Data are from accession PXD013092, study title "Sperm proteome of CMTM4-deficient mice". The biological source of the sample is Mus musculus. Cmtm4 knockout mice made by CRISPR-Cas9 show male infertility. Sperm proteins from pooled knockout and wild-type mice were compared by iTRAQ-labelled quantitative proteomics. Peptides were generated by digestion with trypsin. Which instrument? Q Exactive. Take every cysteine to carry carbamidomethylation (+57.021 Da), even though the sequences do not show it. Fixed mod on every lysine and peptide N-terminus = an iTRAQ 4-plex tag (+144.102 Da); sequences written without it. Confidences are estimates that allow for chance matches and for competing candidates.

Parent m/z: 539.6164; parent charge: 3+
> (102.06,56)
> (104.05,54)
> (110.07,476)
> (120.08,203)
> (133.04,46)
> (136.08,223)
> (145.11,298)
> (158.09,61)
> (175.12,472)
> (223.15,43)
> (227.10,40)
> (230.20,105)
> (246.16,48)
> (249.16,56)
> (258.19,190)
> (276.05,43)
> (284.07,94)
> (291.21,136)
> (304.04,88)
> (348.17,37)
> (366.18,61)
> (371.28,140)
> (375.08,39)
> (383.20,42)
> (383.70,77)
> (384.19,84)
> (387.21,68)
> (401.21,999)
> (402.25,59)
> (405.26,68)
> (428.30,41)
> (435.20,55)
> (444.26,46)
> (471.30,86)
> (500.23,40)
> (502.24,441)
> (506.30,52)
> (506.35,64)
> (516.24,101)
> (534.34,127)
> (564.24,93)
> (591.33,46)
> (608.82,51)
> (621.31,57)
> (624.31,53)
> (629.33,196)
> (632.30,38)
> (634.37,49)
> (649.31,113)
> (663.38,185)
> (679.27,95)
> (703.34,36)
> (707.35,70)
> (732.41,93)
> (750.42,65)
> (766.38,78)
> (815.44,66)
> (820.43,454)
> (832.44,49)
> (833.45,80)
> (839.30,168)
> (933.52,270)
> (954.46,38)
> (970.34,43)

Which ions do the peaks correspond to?
- 175.12: y1 +R
- 401.21: y3 +PE
- 516.24: y4 +D
- 629.33: y5 +L
- 766.38: y6 +H
- 383.70: y6^2
- 954.46: y8 +ST
- 258.19: b1 +I
- 371.28: b2 +L
- 534.34: b3 +Y
- 663.38: b4 +E
- 750.42: b5 +S
- 608.82: b9^2
- 158.09: y1-NH3
- 383.20: y3-H2O
- 384.19: y3-NH3
- 732.41: b5-H2O
- 833.45: b6-H2O
- 230.20: a1
- 506.35: a3
- 227.10: int(PE)
- 366.18: int(HLD)
- 102.06: E immonium
- 110.07: H immonium
- 136.08: Y immonium
- 145.11: cleaved tag

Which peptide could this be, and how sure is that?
{"ILYESTHLDPER": "99%"}

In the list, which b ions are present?
b1, b2, b3, b4, b5 and b9.

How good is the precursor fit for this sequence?
A theoretical m/z of 539.6182 puts the error at -3.3 ppm.

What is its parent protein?
Cytochrome c oxidase assembly protein COX20, mitochondrial (Cox20, Q9D7J4), residues 98 to 109.

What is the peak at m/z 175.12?
That peak, m/z 175.12, is y1: the last residue (R), charge 1+.